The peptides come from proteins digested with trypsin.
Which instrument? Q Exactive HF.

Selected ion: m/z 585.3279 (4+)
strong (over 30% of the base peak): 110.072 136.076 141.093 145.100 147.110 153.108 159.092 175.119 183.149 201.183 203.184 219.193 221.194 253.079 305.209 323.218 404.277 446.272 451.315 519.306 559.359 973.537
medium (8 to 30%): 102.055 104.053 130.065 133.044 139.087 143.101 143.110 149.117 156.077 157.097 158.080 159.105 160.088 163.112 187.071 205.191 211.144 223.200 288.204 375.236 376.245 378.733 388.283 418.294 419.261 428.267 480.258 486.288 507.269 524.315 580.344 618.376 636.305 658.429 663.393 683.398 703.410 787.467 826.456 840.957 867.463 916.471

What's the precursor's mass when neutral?
Mass (neutral) 2337.282 Da, computed as (m/z − 1.00728) × 4.

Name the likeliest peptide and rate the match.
{"(itraq8)-VDVSNNK(itraq8)GEEVLATVR": "very likely"}

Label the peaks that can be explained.
y_1 = 175.119; y_3 = 375.236; y_4 = 446.272; y_5 = 559.359; y_6 = 658.429; y_7 = 787.467; y_9 = 973.537; y_10²⁺ = 703.410; b_1 = 404.277; b_2 = 519.306; b_3 = 618.376; b_7²⁺ = 683.398; b_10²⁺ = 840.957; y_4-H2O = 428.267; b_6-NH3 = 916.471; immonium E = 102.055

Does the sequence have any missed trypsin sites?
1 found, after K7.

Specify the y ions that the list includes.
y1, y3, y4, y5, y6, y7, y9 and y10.

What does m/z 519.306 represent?
m/z 519.306 is labelled b_2, which refers to the first 2 residues (VD), charge 1+.

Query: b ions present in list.
b1, b2, b3, b7 and b10.